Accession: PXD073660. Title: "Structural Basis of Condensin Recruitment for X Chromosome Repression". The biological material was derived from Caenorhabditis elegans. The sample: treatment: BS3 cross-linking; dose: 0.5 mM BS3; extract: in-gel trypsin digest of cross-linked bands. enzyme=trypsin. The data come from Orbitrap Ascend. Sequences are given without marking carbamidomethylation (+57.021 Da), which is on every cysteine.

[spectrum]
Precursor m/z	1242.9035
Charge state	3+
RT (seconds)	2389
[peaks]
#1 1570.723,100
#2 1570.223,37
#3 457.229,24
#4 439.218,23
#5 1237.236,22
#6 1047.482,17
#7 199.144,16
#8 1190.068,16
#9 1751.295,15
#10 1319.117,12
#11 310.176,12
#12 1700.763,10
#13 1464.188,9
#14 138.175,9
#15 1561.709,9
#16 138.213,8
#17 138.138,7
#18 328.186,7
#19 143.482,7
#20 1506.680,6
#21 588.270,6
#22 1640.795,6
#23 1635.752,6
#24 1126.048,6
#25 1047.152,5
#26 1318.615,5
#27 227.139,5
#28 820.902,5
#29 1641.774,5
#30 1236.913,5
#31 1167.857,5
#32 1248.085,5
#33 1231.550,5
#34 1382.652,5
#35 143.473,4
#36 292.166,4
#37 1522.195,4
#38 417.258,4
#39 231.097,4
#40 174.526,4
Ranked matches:
1. [+42.0106]-ALTEMPDYQAADERPNNQPTTSTYGTANTENRK 40%
2. something else 60%
Matched peaks: a_2 (199.144), b_2 (227.139), TE internal (231.097), b_3-H2O (310.176), b_3 (328.186), y_3 (417.258), b_4-H2O (439.218), b_4 (457.229), b_5 (588.270), y_15++ (820.902), y_21++ (1190.068), precursor-H2O+++ (1236.913), precursor-NH3+++ (1237.236), y_24++ (1318.615), y_24++ 13C (1319.117), y_25++ (1382.652), y_26++ (1464.188), y_28-NH3++ (1561.709), y_28++ (1570.223), y_28++ 13C (1570.723), y_29++ (1635.752), y_15 (1640.795)